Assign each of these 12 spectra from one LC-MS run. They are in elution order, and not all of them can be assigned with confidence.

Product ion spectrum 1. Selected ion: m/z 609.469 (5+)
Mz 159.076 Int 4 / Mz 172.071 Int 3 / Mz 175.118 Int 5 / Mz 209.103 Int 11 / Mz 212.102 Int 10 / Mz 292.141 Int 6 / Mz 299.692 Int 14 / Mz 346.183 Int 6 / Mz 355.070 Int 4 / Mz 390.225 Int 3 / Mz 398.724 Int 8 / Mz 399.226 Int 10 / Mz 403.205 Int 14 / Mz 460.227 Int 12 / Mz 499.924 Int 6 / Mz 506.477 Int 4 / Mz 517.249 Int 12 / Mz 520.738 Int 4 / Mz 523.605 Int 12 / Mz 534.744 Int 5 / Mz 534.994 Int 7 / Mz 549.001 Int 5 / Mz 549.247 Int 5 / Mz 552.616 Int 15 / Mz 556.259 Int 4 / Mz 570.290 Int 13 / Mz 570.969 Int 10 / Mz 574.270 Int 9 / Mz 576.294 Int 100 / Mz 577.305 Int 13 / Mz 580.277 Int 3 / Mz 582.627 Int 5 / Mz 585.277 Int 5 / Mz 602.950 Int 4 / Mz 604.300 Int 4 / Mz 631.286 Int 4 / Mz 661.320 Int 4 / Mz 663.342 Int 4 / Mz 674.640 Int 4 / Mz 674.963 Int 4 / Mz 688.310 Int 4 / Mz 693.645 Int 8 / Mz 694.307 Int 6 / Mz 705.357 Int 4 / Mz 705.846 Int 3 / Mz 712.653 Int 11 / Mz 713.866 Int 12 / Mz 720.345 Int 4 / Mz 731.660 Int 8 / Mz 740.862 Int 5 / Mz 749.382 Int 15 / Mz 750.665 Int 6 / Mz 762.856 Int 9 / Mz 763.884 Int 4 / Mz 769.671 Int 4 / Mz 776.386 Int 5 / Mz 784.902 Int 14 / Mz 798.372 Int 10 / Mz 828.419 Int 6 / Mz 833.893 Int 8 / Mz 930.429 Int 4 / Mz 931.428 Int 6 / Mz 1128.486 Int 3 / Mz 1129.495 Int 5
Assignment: AHT(+79.97)PTPGIYMGRPTHSGGGGGGGGGGGGGGGGGGGR as its M+1 isotope (prob. 0.45); else AHTPTPGIYMGRPTHS(+79.97)GGGGGGGGGGGGGGGGGGGR as its M+1 isotope (prob. 0.15); else AHTPT(+79.97)PGIYMGRPTHSGGGGGGGGGGGGGGGGGGGR as its M+1 isotope (prob. 0.15); else AHTPTPGIY(+79.97)MGRPTHSGGGGGGGGGGGGGGGGGGGR as its M+1 isotope (prob. 0.05)
Annotation, assuming the first: 175.118 y1; 346.183 y4; 403.205 y5; 460.227 y6; 517.249 y7; 574.270 y8; 631.286 y9; 688.310 y10; 209.103 b2; 292.141 b3-H3PO4

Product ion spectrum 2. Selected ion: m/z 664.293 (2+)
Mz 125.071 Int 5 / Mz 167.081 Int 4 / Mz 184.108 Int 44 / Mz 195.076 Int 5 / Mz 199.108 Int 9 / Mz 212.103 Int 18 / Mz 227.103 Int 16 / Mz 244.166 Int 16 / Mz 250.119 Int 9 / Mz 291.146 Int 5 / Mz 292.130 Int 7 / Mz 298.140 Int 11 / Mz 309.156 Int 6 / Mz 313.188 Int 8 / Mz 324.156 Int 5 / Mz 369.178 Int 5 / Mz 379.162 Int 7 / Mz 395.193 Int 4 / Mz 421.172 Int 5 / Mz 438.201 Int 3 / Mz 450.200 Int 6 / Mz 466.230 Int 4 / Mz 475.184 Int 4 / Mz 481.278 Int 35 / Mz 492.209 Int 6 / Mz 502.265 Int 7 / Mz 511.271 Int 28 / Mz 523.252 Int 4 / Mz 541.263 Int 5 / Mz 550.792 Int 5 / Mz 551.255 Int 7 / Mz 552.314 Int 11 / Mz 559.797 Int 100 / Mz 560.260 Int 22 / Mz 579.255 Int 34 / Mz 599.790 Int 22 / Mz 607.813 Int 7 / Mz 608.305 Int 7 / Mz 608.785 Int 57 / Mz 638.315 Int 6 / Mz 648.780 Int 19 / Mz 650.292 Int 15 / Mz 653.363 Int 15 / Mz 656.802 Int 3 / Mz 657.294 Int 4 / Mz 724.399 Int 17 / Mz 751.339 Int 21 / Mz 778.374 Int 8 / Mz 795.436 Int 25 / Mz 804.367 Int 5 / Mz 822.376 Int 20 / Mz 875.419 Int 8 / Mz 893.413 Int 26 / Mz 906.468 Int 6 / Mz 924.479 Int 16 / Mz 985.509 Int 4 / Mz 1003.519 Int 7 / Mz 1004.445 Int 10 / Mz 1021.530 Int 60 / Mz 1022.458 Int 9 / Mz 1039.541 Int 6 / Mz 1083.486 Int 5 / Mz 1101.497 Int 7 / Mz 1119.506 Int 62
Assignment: GSDGSRSPTAS(+79.97)PK as its M+1 isotope (prob. 0.15); else GSDGSRS(+79.97)PTASPK as its M+1 isotope (prob. 0.10); else GS(+79.97)DGSRSPTASPK as its M+1 isotope (prob. 0.10)
Annotation, assuming the first: 244.166 y2; 313.188 y3-H3PO4; 450.200 b10-NH3^2+

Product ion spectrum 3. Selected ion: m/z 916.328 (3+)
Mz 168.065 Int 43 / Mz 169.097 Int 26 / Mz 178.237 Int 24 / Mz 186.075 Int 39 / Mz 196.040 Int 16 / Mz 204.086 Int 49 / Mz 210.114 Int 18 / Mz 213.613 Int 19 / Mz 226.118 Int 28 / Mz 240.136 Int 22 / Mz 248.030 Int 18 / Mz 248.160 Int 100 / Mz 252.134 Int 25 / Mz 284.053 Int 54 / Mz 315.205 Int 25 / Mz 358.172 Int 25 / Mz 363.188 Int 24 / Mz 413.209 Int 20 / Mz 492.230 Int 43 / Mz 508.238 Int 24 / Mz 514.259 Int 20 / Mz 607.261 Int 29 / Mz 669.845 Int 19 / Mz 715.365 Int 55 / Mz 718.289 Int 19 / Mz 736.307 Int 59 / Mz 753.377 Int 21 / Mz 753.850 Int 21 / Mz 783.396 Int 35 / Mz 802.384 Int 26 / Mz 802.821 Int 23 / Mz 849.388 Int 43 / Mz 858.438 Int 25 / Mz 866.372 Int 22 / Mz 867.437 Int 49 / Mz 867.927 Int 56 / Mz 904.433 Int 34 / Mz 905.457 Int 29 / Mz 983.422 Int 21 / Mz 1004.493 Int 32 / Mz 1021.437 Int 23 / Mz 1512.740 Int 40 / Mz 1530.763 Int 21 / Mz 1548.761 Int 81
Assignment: KNDGVKESS(+79.97)ES(+79.97)T(+79.97)NT(+79.97)TIEDEDTK (prob. 0.35); else KNDGVKES(+79.97)S(+79.97)ES(+79.97)TNT(+79.97)TIEDEDTK (prob. 0.05); else KNDGVKESS(+79.97)ES(+79.97)T(+79.97)NTT(+79.97)IEDEDTK (prob. 0.05); else KNDGVKES(+79.97)SES(+79.97)T(+79.97)NT(+79.97)TIEDEDTK (prob. 0.05)
Annotation, assuming the first: 248.160 y2; 363.188 y3; 492.230 y4; 607.261 y5; 736.307 y6; 849.388 y7; 358.172 b3; 514.259 b5; 858.438 b8; 718.289 y6-H2O; 226.118 b2-NH3; 753.377 b7-H2O

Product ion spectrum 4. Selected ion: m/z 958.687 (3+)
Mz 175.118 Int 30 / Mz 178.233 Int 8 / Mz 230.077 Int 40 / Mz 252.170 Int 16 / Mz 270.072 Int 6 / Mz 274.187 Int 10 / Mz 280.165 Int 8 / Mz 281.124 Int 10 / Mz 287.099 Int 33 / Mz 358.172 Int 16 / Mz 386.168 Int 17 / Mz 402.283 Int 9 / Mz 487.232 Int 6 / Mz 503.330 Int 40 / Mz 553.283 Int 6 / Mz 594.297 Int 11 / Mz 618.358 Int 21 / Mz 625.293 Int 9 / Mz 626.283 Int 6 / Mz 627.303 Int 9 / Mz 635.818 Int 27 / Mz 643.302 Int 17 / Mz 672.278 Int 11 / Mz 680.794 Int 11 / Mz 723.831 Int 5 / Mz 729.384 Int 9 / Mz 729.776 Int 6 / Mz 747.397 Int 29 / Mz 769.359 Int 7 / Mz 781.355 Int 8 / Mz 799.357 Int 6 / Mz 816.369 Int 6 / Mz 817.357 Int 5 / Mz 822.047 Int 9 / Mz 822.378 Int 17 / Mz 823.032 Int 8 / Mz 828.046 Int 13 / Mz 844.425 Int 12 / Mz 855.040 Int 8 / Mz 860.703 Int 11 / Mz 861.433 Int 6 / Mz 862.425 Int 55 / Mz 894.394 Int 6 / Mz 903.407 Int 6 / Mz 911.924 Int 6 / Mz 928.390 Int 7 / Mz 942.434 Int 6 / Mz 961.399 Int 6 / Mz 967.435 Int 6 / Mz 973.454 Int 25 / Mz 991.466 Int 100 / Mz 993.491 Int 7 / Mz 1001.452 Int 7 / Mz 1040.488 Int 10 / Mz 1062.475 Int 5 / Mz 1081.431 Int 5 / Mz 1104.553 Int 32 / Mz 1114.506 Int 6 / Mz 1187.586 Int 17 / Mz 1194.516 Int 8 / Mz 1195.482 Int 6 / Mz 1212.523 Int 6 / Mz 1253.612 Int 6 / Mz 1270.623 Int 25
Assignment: NDGVKESS(+79.97)ES(+79.97)T(+79.97)NTT(+79.97)IEDEDTKVR (prob. 0.25); else NDGVKESS(+79.97)ES(+79.97)TNT(+79.97)T(+79.97)IEDEDTKVR (prob. 0.15); else NDGVKES(+79.97)SES(+79.97)T(+79.97)NTT(+79.97)IEDEDTKVR (prob. 0.15); else NDGVKES(+79.97)SES(+79.97)TNT(+79.97)T(+79.97)IEDEDTKVR (prob. 0.10)
Annotation, assuming the first: 175.118 y1; 274.187 y2; 402.283 y3; 503.330 y4; 252.170 y4^2+; 618.358 y5; 747.397 y6; 862.425 y7; 991.466 y8; 1104.553 y9; 230.077 b2; 287.099 b3; 386.168 b4; 643.302 b6; 729.384 y6-H2O; 844.425 y7-H2O; 973.454 y8-H2O; 487.232 y8-H2O^2+; 1187.586 y10-H3PO4; 594.297 y10-H3PO4^2+; 270.072 b3-NH3; 625.293 b6-H2O; 626.283 b6-NH3; 799.357 b8-H3PO4; 928.390 b9-H3PO4; 358.172 a4

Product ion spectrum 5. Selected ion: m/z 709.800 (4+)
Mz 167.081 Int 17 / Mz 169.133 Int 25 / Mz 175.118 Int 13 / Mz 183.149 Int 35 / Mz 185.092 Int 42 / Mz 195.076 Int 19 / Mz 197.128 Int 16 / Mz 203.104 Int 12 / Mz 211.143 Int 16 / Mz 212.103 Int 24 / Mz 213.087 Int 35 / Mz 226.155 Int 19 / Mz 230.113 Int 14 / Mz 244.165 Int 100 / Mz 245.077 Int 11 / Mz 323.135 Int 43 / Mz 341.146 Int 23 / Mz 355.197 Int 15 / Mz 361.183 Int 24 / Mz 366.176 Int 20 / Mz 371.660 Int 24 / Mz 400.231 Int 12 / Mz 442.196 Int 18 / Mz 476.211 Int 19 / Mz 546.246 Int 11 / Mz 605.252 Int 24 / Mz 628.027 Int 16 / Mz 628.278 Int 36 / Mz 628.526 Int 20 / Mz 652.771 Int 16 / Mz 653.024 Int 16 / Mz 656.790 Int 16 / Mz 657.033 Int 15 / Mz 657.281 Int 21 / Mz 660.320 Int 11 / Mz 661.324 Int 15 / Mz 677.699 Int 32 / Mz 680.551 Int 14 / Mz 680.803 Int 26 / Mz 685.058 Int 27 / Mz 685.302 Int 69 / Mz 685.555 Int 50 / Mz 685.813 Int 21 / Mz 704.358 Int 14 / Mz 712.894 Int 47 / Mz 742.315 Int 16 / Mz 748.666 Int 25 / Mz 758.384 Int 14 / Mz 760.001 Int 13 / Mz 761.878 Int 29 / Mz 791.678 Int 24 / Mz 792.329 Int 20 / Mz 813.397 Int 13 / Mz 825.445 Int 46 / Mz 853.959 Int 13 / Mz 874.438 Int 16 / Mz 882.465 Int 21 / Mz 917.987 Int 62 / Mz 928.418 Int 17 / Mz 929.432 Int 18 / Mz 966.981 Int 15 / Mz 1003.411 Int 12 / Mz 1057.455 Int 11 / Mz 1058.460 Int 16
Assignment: LDHELS(+79.97)LDRESEAGTGSSEHEDGER as its M+1 isotope (prob. 0.40); else LDHELSLDRESEAGTGSS(+79.97)EHEDGER as its M+1 isotope (prob. 0.15); else LDHELSLDRESEAGT(+79.97)GSSEHEDGER as its M+1 isotope (prob. 0.15); else LDHELSLDRESEAGTGS(+79.97)SEHEDGER as its M+1 isotope (prob. 0.10)
Annotation, assuming the first: 175.118 y1; 361.183 y3; 476.211 y4; 605.252 y5; 742.315 y6; 371.660 y6^2+; 366.176 b3; 1003.411 b8; 657.281 y13-H2O^2+; 685.058 parent-H3PO4^4+; 685.302 parent-H3PO4^4+ isotope; 685.555 parent-H3PO4^4+ 2nd isotope

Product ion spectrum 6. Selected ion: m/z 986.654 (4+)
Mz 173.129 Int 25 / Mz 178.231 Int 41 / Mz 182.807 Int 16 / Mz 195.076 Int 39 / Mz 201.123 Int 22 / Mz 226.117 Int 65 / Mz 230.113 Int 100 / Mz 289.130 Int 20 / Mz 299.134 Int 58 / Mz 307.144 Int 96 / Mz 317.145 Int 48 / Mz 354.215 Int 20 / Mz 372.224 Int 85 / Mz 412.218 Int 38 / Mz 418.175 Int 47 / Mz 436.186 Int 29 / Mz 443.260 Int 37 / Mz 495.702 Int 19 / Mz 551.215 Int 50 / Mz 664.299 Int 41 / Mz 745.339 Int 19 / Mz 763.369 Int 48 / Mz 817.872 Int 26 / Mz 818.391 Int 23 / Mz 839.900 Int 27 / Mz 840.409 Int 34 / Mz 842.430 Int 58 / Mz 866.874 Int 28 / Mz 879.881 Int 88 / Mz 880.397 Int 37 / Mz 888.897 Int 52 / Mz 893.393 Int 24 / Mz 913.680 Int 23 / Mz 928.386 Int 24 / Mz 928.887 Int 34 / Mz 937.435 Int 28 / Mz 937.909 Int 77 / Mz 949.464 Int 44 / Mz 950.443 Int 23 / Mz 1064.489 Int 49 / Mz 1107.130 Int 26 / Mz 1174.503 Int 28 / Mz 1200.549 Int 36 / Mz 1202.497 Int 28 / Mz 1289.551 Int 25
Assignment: TQSIYDDKNHRES(+79.97)NSNQC(+57.02)VY(+79.97)AAHNSVVIDEC(+57.02)K as its M+2 isotope (prob. 0.30); else TQSIY(+79.97)DDKNHRESNSNQC(+57.02)VY(+79.97)AAHN(+0.98)SVVIDEC(+57.02)K as its M+1 isotope (prob. 0.25); else TQSIYDDKNHRESNS(+79.97)NQC(+57.02)VY(+79.97)AAHNSVVIDEC(+57.02)K as its M+2 isotope (prob. 0.15); else TQSIYDDKNHRES(+79.97)NS(+79.97)NQC(+57.02)VYAAHNSVVIDEC(+57.02)K as its M+2 isotope (prob. 0.05)
Annotation, assuming the first: 307.144 y2; 436.186 y3; 551.215 y4; 664.299 y5; 763.369 y6; 949.464 y8; 1200.549 y10; 928.887 y30^4+; 230.113 b2; 317.145 b3; 928.386 b15^2+; 418.175 y3-H2O; 299.134 b3-H2O; 412.218 b4-H2O

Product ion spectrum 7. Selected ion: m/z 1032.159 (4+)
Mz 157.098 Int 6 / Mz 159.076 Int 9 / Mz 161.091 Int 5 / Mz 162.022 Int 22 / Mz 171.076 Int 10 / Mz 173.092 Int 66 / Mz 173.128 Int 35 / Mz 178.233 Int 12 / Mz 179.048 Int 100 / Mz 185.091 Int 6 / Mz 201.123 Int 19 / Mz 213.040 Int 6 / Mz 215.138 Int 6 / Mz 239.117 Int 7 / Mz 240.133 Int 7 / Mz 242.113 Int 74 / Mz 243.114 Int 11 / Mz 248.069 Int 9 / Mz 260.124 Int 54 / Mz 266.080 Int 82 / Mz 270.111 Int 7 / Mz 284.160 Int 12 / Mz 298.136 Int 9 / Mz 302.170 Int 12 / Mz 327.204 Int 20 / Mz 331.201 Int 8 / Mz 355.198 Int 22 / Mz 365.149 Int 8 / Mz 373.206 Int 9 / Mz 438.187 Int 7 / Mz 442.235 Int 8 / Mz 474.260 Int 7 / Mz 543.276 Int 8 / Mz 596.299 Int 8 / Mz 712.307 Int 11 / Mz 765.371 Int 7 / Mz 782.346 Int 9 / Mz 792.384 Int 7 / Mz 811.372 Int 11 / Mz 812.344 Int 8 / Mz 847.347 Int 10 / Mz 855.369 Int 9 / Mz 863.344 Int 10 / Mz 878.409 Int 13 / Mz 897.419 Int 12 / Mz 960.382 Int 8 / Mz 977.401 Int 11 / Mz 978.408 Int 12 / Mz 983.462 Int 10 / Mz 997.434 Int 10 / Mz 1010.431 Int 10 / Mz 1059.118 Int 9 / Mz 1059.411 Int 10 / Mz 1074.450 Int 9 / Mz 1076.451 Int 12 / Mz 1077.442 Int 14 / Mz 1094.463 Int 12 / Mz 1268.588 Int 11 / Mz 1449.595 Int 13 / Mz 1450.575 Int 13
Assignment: TASLTSAS(+79.97)S(+79.97)VDGSRPQPC(+57.02)AHSDSSEGMGQVNHTMEVSC(+57.02) as its M+1 isotope (prob. 0.05); else TASLTSASS(+79.97)VDGSRPQPC(+57.02)AHS(+79.97)DSSEGMGQVNHTMEVSC(+57.02) as its M+1 isotope (prob. 0.05); else TASLTSASS(+79.97)VDGS(+79.97)RPQPC(+57.02)AHSDSSEGMGQVNHTMEVSC(+57.02) as its M+1 isotope (prob. 0.05); else TASLTSAS(+79.97)SVDGSRPQPC(+57.02)AHS(+79.97)DSSEGMGQVNHTMEVSC(+57.02) as its M+1 isotope (prob. 0.05)
Annotation, assuming the first: 179.048 y1; 266.080 y2; 365.149 y3; 863.344 y7; 1076.451 y9; 1449.595 y13; 173.092 b2; 260.124 b3; 373.206 b4; 474.260 b5; 248.069 y2-H2O; 1059.411 y9-NH3; 242.113 b3-H2O; 355.198 b4-H2O; 543.276 b6-H2O; 159.076 internal AS; 173.128 internal SL-CO; 201.123 internal SL; 215.138 internal LT; 284.160 internal SLT-H2O; 302.170 internal SLT

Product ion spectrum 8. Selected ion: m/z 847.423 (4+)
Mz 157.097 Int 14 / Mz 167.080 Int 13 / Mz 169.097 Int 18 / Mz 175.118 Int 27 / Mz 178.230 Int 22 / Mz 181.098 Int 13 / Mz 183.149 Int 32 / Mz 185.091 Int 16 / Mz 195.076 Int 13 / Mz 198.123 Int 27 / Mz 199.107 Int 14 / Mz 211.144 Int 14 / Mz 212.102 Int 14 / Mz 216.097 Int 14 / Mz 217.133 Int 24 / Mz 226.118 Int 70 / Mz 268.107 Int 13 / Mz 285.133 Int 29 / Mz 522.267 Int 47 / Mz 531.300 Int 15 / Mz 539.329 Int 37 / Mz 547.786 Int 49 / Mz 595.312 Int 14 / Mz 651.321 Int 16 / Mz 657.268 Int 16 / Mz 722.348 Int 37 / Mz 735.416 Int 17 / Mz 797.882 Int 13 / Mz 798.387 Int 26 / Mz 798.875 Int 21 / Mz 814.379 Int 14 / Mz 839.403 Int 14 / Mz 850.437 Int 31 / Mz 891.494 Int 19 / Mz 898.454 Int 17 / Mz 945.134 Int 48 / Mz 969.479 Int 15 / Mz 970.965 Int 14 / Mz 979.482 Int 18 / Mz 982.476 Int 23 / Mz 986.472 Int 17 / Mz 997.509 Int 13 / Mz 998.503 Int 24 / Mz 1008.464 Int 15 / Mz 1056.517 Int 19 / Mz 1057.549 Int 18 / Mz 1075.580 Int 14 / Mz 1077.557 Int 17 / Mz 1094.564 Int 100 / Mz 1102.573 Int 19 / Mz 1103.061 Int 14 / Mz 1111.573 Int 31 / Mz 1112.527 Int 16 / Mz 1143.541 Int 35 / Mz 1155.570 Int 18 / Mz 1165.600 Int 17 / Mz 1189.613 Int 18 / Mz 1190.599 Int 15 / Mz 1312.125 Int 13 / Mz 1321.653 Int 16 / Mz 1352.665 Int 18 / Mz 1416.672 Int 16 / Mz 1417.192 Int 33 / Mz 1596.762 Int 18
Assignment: APPAGGS(+79.97)GSSAAAAAAAGGTEVRPRSVELGLEERR as its M+1 isotope (prob. 0.10); else APPAGGSGSS(+79.97)AAAAAAAGGTEVRPRSVELGLEERR as its M+1 isotope (prob. 0.10); else APPAGGSGS(+79.97)SAAAAAAAGGTEVRPRSVELGLEERR as its M+1 isotope (prob. 0.10); else APPAGGSGSSAAAAAAAGGTEVRPRS(+79.97)VELGLEERR as its M+1 isotope (prob. 0.05)
Annotation, assuming the first: 175.118 y1; 169.097 b2; 1143.541 b26^2+; 1189.613 y23-NH3^2+; 1094.564 b26-H3PO4^2+

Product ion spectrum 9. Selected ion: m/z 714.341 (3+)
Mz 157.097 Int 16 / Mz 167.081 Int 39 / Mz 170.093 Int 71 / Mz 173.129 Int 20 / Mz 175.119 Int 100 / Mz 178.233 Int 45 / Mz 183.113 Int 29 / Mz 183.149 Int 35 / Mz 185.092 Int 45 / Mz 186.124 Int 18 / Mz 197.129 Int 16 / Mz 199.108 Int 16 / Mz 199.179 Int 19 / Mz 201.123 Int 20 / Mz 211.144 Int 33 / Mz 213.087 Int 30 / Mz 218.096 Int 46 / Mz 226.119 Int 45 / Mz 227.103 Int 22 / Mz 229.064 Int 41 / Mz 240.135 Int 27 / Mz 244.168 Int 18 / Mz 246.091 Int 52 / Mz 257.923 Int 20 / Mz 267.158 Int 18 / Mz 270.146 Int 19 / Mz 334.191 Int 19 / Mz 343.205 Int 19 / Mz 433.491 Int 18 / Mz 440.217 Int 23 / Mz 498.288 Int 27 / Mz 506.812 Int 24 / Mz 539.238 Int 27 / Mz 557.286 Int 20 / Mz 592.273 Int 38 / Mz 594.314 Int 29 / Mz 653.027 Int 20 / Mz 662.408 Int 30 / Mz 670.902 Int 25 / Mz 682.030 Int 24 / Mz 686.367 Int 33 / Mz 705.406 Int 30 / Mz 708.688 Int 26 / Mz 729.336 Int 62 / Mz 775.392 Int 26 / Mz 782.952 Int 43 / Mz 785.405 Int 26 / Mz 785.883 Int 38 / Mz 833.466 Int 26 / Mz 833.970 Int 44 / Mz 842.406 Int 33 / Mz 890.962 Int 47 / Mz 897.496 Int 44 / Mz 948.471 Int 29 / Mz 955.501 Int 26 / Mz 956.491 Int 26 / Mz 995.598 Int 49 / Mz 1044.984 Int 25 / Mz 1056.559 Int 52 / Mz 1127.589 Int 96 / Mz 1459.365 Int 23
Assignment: NMDPLNDN(+0.98)VATLLHQSSDR (prob. 0.50); else NMDPLN(+0.98)DNVATLLHQSSDR (prob. 0.45)
Annotation, assuming the first: 175.119 y1; 592.273 y5; 729.336 y6; 842.406 y7; 955.501 y8; 1056.559 y9; 1127.589 y10; 785.883 y14^2+; 890.962 y16^2+; 948.471 y17^2+; 246.091 b2; 229.064 b2-NH3; 218.096 a2; 440.217 internal DPLN

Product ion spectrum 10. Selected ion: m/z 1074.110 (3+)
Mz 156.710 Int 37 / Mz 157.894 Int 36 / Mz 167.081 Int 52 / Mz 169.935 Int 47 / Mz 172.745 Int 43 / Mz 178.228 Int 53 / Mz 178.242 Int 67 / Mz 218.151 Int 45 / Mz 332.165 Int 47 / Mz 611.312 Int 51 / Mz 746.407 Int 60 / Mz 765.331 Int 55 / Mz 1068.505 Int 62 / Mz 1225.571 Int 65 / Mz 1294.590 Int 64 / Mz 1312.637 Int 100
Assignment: C(+57.02)KLEEMGFQDS(+79.97)DGDSQPFSLQETYEAK as its M+1 isotope (prob. 0.35); else C(+57.02)KLEEMGFQDSDGDS(+79.97)QPFSLQETYEAK as its M+1 isotope (prob. 0.20)
Annotation, assuming the first: 218.151 y2; 611.312 y5; 1068.505 y9; 1312.637 y11

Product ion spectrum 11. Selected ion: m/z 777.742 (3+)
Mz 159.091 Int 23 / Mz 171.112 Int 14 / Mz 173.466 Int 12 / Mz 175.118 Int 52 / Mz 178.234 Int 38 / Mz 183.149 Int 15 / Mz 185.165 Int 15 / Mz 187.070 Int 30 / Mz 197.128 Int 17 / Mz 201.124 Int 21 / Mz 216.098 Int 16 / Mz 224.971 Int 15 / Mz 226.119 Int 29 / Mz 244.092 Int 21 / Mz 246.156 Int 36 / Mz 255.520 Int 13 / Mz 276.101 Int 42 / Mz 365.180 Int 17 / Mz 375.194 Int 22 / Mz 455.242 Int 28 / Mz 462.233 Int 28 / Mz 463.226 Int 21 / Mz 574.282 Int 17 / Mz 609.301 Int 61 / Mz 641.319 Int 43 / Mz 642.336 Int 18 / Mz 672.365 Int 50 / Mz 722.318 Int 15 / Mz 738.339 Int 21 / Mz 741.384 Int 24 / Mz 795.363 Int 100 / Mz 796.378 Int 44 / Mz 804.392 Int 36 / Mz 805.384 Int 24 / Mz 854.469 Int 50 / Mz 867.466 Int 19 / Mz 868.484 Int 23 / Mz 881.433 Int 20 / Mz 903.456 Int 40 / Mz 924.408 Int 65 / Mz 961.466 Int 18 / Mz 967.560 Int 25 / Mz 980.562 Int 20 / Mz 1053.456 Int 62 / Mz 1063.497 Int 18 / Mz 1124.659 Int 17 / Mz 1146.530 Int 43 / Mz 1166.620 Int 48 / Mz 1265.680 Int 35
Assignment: LVSRPQDALEGVILS(+79.97)PSLEAR as its M+1 isotope (prob. 0.98)
Share of listed intensity explained: 28%
Bonds covered: 8 of 20
Annotation: 175.118 y1; 246.156 y2; 375.194 y3; 672.365 y6; 867.466 b8; 980.562 b9; 1166.620 b11; 1265.680 b12; 741.384 y7-H3PO4; 854.469 y8-H3PO4; 967.560 y9-H3PO4; 574.282 y10-NH3^2+; 185.165 a2

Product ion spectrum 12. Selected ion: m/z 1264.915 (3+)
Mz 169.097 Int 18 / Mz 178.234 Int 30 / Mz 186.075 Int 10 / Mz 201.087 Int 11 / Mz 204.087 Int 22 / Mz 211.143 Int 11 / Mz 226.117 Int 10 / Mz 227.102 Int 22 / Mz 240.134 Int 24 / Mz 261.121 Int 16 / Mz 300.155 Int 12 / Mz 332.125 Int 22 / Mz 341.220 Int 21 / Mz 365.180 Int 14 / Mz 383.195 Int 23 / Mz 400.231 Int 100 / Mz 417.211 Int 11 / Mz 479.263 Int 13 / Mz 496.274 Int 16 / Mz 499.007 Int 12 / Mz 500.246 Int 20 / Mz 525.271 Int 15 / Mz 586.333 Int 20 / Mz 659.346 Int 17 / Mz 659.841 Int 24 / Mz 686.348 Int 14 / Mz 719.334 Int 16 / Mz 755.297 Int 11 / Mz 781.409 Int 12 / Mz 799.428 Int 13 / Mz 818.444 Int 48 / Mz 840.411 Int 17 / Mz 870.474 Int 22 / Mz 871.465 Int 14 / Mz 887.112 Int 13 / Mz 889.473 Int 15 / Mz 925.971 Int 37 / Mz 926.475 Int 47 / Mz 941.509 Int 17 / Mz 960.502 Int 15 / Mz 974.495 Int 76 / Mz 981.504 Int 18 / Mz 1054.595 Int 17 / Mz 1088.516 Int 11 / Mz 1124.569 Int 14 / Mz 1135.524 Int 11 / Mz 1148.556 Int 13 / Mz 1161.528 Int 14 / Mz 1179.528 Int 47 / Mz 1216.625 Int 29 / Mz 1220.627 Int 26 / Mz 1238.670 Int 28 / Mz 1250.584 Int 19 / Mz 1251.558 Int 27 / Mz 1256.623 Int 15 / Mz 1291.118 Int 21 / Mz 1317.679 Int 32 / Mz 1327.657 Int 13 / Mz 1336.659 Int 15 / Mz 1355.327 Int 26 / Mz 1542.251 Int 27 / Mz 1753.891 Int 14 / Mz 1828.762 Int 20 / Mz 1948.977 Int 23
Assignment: IADFGFSNEFTLGSKLDTFC(+57.02)GS(+79.97)PPYAAPELFQGK as its M+1 isotope (prob. 0.40)
Annotation: 479.263 y4; 240.134 y4^2+; 818.444 y7; 889.473 y8; 960.502 y9; 1220.627 y11; 1317.679 y12; 659.346 y12^2+; 300.155 b3; 871.465 y8-H2O

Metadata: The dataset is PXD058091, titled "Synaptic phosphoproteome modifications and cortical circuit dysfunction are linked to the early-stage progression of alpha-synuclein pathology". The analysed material came from Mus musculus. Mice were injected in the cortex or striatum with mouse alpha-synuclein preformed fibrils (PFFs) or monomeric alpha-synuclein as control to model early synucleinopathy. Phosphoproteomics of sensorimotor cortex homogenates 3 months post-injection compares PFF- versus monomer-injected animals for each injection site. Recorded for this sample: strain: C57; material: sensorimotor cortex homogenate; treatment: alpha-synuclein preformed fibrils; time: 3 months post-injection; extract: phosphopeptide enrichment (PolyMAC). Protease used: trypsin. Setup: Orbitrap Fusion Lumos, HCD.